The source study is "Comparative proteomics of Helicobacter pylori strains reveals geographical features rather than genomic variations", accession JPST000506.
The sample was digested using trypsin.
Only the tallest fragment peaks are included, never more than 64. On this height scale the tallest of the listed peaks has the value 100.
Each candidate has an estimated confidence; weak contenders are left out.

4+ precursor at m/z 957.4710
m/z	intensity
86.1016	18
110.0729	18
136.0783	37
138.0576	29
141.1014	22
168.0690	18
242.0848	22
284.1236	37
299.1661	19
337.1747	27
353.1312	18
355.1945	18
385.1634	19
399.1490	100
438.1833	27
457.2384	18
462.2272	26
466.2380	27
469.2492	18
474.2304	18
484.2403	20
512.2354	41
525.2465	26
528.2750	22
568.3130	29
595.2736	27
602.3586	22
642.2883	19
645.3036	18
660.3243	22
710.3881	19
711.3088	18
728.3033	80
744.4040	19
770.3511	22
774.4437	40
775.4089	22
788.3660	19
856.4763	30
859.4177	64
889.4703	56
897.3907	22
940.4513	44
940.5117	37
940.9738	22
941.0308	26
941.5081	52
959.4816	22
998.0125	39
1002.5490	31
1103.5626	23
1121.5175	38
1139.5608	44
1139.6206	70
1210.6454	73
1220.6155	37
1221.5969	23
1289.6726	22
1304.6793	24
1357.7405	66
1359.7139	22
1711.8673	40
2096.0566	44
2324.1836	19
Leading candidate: N[+0.9840]GSITSVQAVYVPADDLTDPAPASVFAHLDATTVLNR
Probability correct: 0.80
Measured neutral mass: 3825.855 Da
What each peak is:
86.1016	18	unknown
110.0729	18	Imm-H
136.0783	37	Imm-Y
138.0576	29	unknown
141.1014	22	unknown
168.0690	18	unknown
242.0848	22	unknown
284.1236	37	int. PAD
299.1661	19	unknown
337.1747	27	unknown
353.1312	18	unknown
355.1945	18	int. PASV
385.1634	19	unknown
399.1490	100	int. PADD
438.1833	27	unknown
457.2384	18	unknown
462.2272	26	unknown
466.2380	27	unknown
469.2492	18	unknown
474.2304	18	unknown
484.2403	20	unknown
512.2354	41	int. PADDL
525.2465	26	unknown
528.2750	22	unknown
568.3130	29	unknown
595.2736	27	unknown
602.3586	22	y5
642.2883	19	unknown
645.3036	18	unknown
660.3243	22	b7
710.3881	19	unknown
711.3088	18	unknown
728.3033	80	unknown
744.4040	19	unknown
770.3511	22	unknown
774.4437	40	y7
775.4089	22	y22 3+
788.3660	19	b8
856.4763	30	y16 2+
859.4177	64	b9
889.4703	56	y8
897.3907	22	unknown
940.4513	44	unknown
940.5117	37	y18 2+
940.9738	22	unknown
941.0308	26	unknown
941.5081	52	unknown
959.4816	22	unknown
998.0125	39	y19 2+
1002.5490	31	y9
1103.5626	23	unknown
1121.5175	38	unknown
1139.5608	44	unknown
1139.6206	70	y10
1210.6454	73	y11
1220.6155	37	b12
1221.5969	23	unknown
1289.6726	22	unknown
1304.6793	24	unknown
1357.7405	66	y12
1359.7139	22	unknown
1711.8673	40	unknown
2096.0566	44	y20
2324.1836	19	y22